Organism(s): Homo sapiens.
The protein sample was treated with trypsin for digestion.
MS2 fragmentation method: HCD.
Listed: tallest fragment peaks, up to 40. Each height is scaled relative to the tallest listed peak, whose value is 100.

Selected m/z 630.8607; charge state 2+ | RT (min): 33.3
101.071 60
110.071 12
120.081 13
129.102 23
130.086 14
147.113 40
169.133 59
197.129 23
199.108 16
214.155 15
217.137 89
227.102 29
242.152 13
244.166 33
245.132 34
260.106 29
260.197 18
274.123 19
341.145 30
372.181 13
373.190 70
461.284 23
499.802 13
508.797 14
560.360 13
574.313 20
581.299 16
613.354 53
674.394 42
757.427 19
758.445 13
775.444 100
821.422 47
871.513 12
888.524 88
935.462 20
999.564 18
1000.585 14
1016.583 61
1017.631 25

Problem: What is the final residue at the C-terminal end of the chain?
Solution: Lysine, i.e. K.

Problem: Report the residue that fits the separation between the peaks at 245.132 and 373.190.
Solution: Delta = 128.058; match: glutamine (Q) (residue mass 128.059).

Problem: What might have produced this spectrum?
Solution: LMQLTNVSRAK, secure, 99%

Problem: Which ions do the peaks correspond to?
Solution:
  147.11 y(1)
  461.28 y(4)
  560.36 y(5)
  674.39 y(6)
  775.44 y(7)
  888.52 y(8)
  1016.58 y(9)
  508.80 y(9)^2
  574.31 y(10)^2
  245.13 b(2)
  373.19 b(3)
  129.10 y(1)-18
  130.09 y(1)-17
  757.43 y(7)-18
  871.51 y(8)-17
  999.56 y(9)-17
  217.14 a(2)
  214.16 internal-QL-28
  242.15 internal-QL
  260.11 internal-MQ
  101.07 imm Q

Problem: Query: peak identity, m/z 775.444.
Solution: m/z 775.444 is assigned as y(7), that is, the last 7 residues (TNVSRAK), charge 1+.

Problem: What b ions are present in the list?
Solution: b2 and b3.

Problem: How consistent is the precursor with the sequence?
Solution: The mass error is +3.8 ppm, as the calculated m/z is 630.8583.